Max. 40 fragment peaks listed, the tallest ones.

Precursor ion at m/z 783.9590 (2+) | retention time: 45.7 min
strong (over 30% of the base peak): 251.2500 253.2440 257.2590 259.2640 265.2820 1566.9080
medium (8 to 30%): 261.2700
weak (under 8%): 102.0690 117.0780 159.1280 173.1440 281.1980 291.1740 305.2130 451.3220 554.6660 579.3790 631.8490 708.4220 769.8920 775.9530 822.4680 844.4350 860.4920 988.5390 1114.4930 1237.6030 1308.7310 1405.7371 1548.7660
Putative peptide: (+42.01)-AAQK(+304.21)DQQK(+304.21)
Confidence: 0.90
Mods: acetylation on the N-terminus, a TMTpro tag on K4 and a TMTpro tag on K8
Formula: C55[13C]14H117N15[15N]4O21
Theoretical neutral mass: 1565.9023 Da
Bond coverage: 4 of 7
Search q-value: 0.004
Neutral mass: 1565.903 Da
Interpreted peaks: {"parent+": 1566.91, "b5+": 860.49, "y2+": 579.38, "tag ion": 305.21, "y4+": 822.47, "y1+": 451.32, "b6+": 988.54}

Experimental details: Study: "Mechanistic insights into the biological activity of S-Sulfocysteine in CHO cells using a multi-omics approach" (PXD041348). Sample: Cricetulus griseus. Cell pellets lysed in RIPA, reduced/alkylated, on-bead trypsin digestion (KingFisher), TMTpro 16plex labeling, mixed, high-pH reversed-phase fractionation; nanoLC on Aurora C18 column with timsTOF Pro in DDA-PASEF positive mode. Sample details: run type: fraction series; strain: CHO-K1 GS; material: cells; extract: tryptic peptides, high pH reversed-phase fraction; fraction: fraction 2. Protease for the digest: trypsin. The instrument used was timsTOF Pro.